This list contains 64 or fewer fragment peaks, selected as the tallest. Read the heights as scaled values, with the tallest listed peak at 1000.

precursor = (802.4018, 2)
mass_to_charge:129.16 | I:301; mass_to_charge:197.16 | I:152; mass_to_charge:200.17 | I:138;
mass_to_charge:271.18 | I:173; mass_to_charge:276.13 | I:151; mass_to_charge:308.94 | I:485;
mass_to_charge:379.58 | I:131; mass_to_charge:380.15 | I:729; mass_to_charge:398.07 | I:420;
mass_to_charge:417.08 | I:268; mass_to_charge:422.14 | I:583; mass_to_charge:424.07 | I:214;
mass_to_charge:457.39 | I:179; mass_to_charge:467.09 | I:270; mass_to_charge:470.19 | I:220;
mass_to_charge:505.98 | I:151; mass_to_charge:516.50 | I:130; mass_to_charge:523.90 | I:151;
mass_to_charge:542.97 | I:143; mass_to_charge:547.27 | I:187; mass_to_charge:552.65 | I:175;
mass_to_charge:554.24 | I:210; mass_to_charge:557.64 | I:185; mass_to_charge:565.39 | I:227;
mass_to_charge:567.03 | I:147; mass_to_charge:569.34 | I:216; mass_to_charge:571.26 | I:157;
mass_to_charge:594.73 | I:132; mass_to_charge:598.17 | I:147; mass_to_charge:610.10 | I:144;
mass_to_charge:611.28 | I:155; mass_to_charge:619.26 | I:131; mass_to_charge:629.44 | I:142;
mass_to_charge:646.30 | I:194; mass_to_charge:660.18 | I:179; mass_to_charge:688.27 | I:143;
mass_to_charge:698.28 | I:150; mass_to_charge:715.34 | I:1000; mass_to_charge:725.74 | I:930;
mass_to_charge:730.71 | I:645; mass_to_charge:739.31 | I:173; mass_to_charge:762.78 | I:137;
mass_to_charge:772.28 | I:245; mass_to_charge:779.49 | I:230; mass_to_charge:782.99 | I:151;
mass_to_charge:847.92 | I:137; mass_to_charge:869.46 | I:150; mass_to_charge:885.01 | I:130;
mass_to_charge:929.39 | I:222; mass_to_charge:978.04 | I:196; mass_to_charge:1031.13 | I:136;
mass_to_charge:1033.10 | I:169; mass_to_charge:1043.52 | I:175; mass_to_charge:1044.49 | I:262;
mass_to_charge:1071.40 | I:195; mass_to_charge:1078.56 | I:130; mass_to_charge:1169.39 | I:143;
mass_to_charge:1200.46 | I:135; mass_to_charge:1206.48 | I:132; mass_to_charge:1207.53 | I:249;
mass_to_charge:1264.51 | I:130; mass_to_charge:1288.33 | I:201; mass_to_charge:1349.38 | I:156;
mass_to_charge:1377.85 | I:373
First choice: (-17.03)-QGASAYVTKPVDQEK - almost certain
Calculated monoisotopic mass: 1602.7890 Da
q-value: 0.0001
Observed mass: 1602.789 Da
Ion assignments: 129.16 -> y1-H2O; 276.13 -> y2; 308.94 -> b4-H2O; 380.15 -> b5-H2O; 398.07 -> b5; 422.14 -> y7(2+); 660.18 -> b7; 698.28 -> y6-NH3; 715.34 -> y6; 1043.52 -> y9; 1200.46 -> b12; 1206.48 -> y10

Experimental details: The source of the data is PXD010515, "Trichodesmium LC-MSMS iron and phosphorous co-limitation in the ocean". Sample organism: Trichodesmium erythraeum IMS101. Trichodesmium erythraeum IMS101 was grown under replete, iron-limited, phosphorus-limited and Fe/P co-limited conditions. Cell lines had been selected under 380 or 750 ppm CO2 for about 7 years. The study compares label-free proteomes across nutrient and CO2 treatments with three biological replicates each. Sample conditions: strain: IMS101. For digestion, trypsin was used. Measured on Orbitrap Fusion. Fragments were measured at unit resolution, so match them within 0.5 m/z.